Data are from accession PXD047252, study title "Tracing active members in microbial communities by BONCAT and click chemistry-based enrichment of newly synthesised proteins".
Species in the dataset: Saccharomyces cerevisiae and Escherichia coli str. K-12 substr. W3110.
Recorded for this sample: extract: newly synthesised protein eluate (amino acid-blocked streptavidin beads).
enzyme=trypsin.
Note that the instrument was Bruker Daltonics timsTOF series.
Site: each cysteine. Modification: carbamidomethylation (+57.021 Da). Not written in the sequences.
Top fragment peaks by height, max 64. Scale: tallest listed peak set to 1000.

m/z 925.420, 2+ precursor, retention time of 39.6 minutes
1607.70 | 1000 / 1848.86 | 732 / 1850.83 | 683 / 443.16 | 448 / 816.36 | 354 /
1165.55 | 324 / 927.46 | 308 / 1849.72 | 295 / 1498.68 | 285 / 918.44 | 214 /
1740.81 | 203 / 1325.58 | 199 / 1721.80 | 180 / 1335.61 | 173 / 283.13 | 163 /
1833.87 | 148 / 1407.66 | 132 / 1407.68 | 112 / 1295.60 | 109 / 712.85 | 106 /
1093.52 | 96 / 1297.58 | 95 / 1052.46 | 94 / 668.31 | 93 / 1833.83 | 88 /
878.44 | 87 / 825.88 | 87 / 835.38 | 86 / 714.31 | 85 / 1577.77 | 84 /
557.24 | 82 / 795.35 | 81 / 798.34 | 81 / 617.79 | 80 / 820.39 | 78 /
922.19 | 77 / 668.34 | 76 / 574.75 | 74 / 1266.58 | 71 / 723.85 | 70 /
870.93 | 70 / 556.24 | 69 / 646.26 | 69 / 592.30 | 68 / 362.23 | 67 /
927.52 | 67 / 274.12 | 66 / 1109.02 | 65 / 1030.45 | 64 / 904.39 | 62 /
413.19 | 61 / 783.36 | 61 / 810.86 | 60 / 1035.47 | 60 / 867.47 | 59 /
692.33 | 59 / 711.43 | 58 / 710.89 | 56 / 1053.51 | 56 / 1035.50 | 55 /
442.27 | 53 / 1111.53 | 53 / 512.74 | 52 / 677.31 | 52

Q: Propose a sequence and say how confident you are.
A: EIPDEVHVDPYLCTY (confident)

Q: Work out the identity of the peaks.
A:
1607.70	y13
443.16	y3
816.36	y6
283.13	y2
1407.68	b12
825.88	b14-H2O++
795.35	y13-H2O++
798.34	y6-H2O
820.39	b7
1266.58	y10
556.24	y4
1030.45	y8